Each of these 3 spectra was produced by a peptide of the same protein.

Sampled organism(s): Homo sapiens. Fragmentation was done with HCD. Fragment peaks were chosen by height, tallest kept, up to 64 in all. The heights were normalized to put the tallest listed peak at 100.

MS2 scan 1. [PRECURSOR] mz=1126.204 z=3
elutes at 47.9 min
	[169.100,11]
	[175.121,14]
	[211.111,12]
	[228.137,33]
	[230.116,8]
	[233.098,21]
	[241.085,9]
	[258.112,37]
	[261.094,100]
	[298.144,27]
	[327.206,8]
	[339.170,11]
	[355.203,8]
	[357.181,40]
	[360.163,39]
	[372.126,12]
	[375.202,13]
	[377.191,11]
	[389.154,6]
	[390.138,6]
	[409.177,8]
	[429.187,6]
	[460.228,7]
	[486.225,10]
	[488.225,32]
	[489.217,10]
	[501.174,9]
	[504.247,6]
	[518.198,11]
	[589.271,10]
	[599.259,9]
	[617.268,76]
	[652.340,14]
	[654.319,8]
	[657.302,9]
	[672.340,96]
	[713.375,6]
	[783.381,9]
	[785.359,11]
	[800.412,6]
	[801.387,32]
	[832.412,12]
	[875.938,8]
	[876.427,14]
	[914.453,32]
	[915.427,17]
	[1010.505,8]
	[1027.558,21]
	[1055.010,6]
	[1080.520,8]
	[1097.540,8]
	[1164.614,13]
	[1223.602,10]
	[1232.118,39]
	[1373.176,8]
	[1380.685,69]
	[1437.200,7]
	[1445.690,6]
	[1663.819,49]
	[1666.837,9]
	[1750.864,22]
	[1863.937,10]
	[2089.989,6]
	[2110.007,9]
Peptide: MEVQEPAEPTGVNMLSPGESEHLLEPAEAER (high, 99%)
Fragment assignments:
* 169.100 = internal-PA
* 175.121 = y1
* 228.137 = internal-VQ
* 230.116 = internal-QE-CO
* 233.098 = a2
* 258.112 = internal-QE
* 261.094 = b2
* 298.144 = internal-EPA
* 339.170 = internal-EVQ-H2O
* 355.203 = internal-PTGV
* 357.181 = internal-EVQ
* 360.163 = b3
* 375.202 = y3
* 460.228 = a4
* 486.225 = internal-EVQE
* 488.225 = b4
* 504.247 = y4
* 589.271 = a5
* 599.259 = b5-H2O
* 617.268 = b5
* 672.340 = y6
* 783.381 = y7-H2O
* 785.359 = b7
* 801.387 = y7
* 832.412 = y15^2
* 875.938 = y16^2
* 1027.558 = y9
* 1055.010 = y19^2
* 1164.614 = y10
* 1223.602 = y23-NH3^2
* 1232.118 = y23^2
* 1380.685 = y12
* 1437.200 = b27^2
* 1663.819 = y15
* 1750.864 = y16
* 1863.937 = y17

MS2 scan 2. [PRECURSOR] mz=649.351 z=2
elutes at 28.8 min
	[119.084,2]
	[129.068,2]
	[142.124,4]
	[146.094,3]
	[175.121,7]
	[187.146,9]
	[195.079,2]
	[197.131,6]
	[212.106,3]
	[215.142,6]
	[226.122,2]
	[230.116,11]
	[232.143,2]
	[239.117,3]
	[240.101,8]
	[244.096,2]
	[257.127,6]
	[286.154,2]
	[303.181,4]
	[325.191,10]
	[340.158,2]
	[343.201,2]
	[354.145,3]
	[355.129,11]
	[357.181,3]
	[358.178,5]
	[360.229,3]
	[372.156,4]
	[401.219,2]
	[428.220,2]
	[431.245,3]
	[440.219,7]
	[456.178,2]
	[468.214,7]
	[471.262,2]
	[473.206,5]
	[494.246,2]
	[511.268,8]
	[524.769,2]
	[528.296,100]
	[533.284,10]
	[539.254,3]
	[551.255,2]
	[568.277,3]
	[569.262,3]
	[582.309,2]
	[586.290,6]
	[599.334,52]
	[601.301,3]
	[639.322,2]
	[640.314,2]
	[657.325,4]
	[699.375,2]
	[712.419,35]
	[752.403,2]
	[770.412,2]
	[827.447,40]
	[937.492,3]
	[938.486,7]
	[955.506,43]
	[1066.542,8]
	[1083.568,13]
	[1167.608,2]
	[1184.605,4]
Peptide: ITQQDLAPQQR (high, 99%)
Fragment assignments:
* 175.121 = y1
* 187.146 = a2
* 197.131 = b2-H2O
* 212.106 = internal-TQ-H2O
* 215.142 = b2
* 226.122 = internal-PQ
* 230.116 = internal-TQ
* 244.096 = internal-QD
* 257.127 = internal-QQ
* 286.154 = y2-NH3
* 303.181 = y2
* 325.191 = b3-H2O
* 343.201 = b3
* 357.181 = internal-QDL
* 358.178 = internal-TQQ
* 372.156 = internal-QQD
* 428.220 = internal-QDLA
* 431.245 = y3
* 471.262 = b4
* 473.206 = internal-TQQD
* 511.268 = y4-NH3
* 528.296 = y4
* 533.284 = y9-H2O^2
* 568.277 = b5-H2O
* 569.262 = b5-NH3
* 582.309 = y5-NH3
* 586.290 = b5
* 599.334 = y5
* 699.375 = b6
* 712.419 = y6
* 752.403 = b7-H2O
* 770.412 = b7
* 827.447 = y7
* 937.492 = y8-H2O
* 938.486 = y8-NH3
* 955.506 = y8
* 1066.542 = y9-NH3
* 1083.568 = y9
* 1184.605 = y10

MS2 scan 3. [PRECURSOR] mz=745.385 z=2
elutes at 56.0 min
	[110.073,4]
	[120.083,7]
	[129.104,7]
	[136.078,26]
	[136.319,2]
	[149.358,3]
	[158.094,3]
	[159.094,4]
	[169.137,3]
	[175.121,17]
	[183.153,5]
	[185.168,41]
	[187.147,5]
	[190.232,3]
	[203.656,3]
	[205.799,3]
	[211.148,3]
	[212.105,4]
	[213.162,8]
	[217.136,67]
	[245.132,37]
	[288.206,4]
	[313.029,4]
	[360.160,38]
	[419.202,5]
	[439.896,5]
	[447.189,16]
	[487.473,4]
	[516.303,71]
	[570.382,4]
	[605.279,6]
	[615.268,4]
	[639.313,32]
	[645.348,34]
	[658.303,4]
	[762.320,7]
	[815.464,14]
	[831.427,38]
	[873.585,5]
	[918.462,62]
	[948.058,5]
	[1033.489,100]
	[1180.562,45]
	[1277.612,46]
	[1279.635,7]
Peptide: LVPFDSWEPLMR (high, 99%)
Fragment assignments:
* 120.083 = F immonium
* 158.094 = y1-NH3
* 159.094 = W immonium
* 175.121 = y1
* 183.153 = internal-PL-CO
* 185.168 = a2
* 211.148 = internal-PL
* 213.162 = b2
* 217.136 = internal-PF-CO
* 245.132 = internal-PF
* 360.160 = internal-PFD
* 516.303 = y4
* 639.313 = y10^2
* 645.348 = y5
* 762.320 = internal-PFDSWE
* 831.427 = y6
* 918.462 = y7
* 1033.489 = y8
* 1180.562 = y9
* 1277.612 = y10

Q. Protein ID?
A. Tumor necrosis factor receptor superfamily member 10B (TNFRSF10B, O14763).

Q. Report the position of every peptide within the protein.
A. ITQQDLAPQQR (56-66), MEVQEPAEPTGVNMLSPGESEHLLEPAEAER (289-319), LVPFDSWEPLMR (348-359).

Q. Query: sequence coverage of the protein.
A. They account for 54 of the protein's 440 residues (12%).